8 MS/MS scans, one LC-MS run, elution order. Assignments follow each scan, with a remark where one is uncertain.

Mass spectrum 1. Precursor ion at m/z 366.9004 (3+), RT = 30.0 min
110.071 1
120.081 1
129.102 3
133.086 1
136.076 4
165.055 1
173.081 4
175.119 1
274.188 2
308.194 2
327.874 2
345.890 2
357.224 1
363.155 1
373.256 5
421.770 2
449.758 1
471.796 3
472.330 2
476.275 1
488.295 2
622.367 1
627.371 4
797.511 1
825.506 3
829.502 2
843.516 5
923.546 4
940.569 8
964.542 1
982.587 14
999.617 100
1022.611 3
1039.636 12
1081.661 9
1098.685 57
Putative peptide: RLSNRVVRV
How sure: probable, 90%
Alternative assignments: n/a
Modified residues: none
Calculated monoisotopic mass: 1097.6782 Da
Explained intensity: 30%
Cleavages seen: 6 of 8
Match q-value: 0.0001
Protein match: Endoribonuclease LACTB2 (LACTB2, Q53H82)
Position in protein: 10-18
Order not shown by the fragments: N4-R5, R8-V9
Fragment ions:
- y2, 274.19
- y3, 373.26
- y4, 472.33
- y7, 829.50
- y8^2, 471.80
- b3, 357.22
- b5, 627.37
- b7, 825.51
- a7, 797.51
- precursor, 1098.69

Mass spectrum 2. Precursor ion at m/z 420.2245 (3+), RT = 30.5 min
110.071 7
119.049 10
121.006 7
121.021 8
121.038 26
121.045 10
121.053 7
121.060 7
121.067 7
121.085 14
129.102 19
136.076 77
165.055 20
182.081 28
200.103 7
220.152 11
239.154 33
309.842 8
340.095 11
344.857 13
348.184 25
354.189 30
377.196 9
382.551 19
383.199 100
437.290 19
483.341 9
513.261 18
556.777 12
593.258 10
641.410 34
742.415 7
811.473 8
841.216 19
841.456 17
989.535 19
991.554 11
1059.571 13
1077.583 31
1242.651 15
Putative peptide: KKRPPGYYSY
How sure: possible, 60%
Alternative assignments: something unlisted - possible, 40%
Fragment ions:
- y1, 182.08
- b2^2, 129.10
- b9, 1077.58
- y9-H2O^2, 556.78
- b9-H2O, 1059.57
- Y immonium, 136.08

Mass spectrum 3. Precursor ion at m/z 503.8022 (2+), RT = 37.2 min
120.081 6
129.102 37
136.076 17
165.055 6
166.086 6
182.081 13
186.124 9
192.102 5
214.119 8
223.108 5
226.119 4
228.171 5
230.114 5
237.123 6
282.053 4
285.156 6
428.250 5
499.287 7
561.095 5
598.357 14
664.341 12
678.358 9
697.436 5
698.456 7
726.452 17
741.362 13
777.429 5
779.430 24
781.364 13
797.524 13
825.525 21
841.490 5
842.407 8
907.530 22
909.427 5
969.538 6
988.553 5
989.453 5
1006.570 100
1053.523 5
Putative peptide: VKDAKIAVY
How sure: probable, 95%
Alternative assignments: n/a
Modified residues: none
Calculated monoisotopic mass: 1005.5859 Da
Explained intensity: 30%
Cleavages seen: 4 of 8
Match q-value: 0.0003
Protein match: T-complex protein 1 subunit theta (CCT8, P50990)
Position in protein: 234-242
Order not shown by the fragments: D3-A7
Fragment ions:
- y1, 182.08
- y7, 779.43
- y8, 907.53
- b2, 228.17
- b7, 726.45
- b8, 825.53
- a7, 698.46
- a8, 797.52
- int(DAKI), 428.25
- Y immonium, 136.08

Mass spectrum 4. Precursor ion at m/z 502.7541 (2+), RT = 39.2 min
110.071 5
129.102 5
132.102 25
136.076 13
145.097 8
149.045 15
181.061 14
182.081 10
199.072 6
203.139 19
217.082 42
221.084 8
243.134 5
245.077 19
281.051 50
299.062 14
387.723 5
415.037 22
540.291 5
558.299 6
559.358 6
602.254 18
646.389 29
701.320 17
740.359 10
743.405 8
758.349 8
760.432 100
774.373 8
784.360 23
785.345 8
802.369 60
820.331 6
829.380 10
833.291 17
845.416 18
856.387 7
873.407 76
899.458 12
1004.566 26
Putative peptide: DENSRVTAL
How sure: confident, 99%
Alternative assignments: n/a
Modified residues: none
Calculated monoisotopic mass: 1003.4934 Da
Explained intensity: 63%
Cleavages seen: 7 of 8
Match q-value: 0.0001
Protein match: Cordon-bleu protein-like 1 (COBLL1, Q53SF7)
Position in protein: 377-385
Order not shown by the fragments: D1-E2
Fragment ions:
- y1, 132.10
- y2, 203.14
- y5, 559.36
- y6, 646.39
- y7, 760.43
- b2, 245.08
- b5, 602.25
- b6, 701.32
- b7, 802.37
- b8, 873.41
- y7-NH3, 743.41
- b7-H2O, 784.36
- b7-NH3, 785.35
- b8-NH3, 856.39
- a2, 217.08
- a7, 774.37
- a8, 845.42

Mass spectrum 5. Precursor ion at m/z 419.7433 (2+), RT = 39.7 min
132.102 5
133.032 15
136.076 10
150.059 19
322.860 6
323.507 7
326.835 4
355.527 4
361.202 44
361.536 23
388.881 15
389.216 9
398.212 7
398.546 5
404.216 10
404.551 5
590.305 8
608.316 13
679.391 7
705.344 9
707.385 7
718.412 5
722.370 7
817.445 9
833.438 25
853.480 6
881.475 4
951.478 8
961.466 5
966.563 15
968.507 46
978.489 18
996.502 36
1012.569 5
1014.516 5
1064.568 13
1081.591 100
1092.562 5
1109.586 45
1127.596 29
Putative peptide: LQHASAVL
How sure: possible, 50%
Alternative assignments: something unlisted - possible, 50%
Fragment ions:
- y1, 132.10
- b6, 608.32
- b7, 707.39
- b3-H2O, 361.20
- b6-H2O, 590.31
- a7, 679.39
Probable second peptide in the scan: DRYNRKYLM, 3+, precursor 420.22. Ions: y1 150.06, b5 705.34, b6 833.44, b7 996.50, b8 1109.59

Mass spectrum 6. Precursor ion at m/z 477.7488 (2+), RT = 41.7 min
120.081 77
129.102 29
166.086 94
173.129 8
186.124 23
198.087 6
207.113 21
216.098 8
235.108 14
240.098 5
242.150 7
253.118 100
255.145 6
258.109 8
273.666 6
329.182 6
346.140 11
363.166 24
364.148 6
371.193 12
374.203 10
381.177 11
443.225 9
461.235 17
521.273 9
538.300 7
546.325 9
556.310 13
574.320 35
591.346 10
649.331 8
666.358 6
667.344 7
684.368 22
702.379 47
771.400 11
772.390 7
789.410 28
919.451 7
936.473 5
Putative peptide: GKSTSIQSF
How sure: confident, 99%
Alternative assignments: n/a
Modified residues: none
Calculated monoisotopic mass: 953.4818 Da
Explained intensity: 79%
Cleavages seen: 6 of 8
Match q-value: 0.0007
Protein match: Plastin-3 (PLS3, P13797)
Position in protein: 536-544
Order not shown by the fragments: G1-K2, S3-T4
Fragment ions:
- y1, 166.09
- y2, 253.12
- y3, 381.18
- b2, 186.12
- b4, 374.20
- b5, 461.24
- b6, 574.32
- b7, 702.38
- b8, 789.41
- y2-H2O, 235.11
- y3-H2O, 363.17
- y3-NH3, 364.15
- b3-H2O, 255.15
- b5-H2O, 443.23
- b6-H2O, 556.31
- b7-H2O, 684.37
- b8-H2O, 771.40
- b8-NH3, 772.39
- a6, 546.33
- int(QS-H2O), 198.09
- int(QS), 216.10
- int(IQ), 242.15
- int(SIQ), 329.18
- F immonium, 120.08

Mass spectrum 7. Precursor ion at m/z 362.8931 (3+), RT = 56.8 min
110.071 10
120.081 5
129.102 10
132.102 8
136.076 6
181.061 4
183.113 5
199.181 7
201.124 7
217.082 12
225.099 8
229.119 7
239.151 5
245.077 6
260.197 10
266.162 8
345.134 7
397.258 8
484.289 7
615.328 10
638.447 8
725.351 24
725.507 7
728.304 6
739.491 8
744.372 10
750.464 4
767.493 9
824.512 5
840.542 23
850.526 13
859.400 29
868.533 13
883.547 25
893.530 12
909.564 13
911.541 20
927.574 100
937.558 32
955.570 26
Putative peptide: VRLLRETSL
How sure: likely, 80%
Alternative assignments: LVRRLETSI - unlikely, 20%
More than one peptide fits the precursor and some of the fragments.
Fragment ions, assuming the first:
- y1, 132.10
- b5, 638.45
- b6, 767.49
- b7, 868.53
- b8, 955.57
- y2-H2O, 201.12
- b2-NH3, 239.15
- b2-NH3^2, 120.08
- b6-NH3, 750.46
- b7-H2O, 850.53
- b8-H2O, 937.56
- a6, 739.49
- a7, 840.54
- a8, 927.57

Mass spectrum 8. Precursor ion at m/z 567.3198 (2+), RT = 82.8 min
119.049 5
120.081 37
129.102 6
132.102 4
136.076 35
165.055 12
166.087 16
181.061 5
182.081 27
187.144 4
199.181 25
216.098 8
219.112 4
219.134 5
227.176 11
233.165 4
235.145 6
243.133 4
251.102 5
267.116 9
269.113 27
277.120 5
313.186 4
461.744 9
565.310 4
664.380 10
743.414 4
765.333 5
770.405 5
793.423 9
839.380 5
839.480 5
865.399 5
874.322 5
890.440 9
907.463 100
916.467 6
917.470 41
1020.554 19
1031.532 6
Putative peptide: ILNEVRNYL
How sure: confident, 99%
Alternative assignments: n/a
Modified residues: none
Calculated monoisotopic mass: 1132.6241 Da
Explained intensity: 45%
Cleavages seen: 7 of 8
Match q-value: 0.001
Protein match: Glycerol-3-phosphate dehydrogenase, mitochondrial (GPD2, P43304)
Position in protein: 375-383
Order not shown by the fragments: R6-N7
Fragment ions:
- y1, 132.10
- y4, 565.31
- y5, 664.38
- y6, 793.42
- y7, 907.46
- y8, 1020.55
- b2, 227.18
- b7, 839.48
- y7-NH3, 890.44
- a2, 199.18
- Y immonium, 136.08

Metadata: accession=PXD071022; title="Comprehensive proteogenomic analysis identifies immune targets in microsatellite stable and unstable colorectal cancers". Organism: Homo sapiens. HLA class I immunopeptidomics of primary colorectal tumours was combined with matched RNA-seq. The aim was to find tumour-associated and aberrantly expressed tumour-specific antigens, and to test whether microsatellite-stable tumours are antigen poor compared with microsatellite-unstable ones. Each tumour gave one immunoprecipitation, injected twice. Sample conditions: material: primary tumor tissue (colon); clinical group: colorectal adenocarcinoma; extract: HLA class I peptides (W6/32 immunoprecipitation). The peptides were measured without protease digestion. Which instrument? Orbitrap Ascend.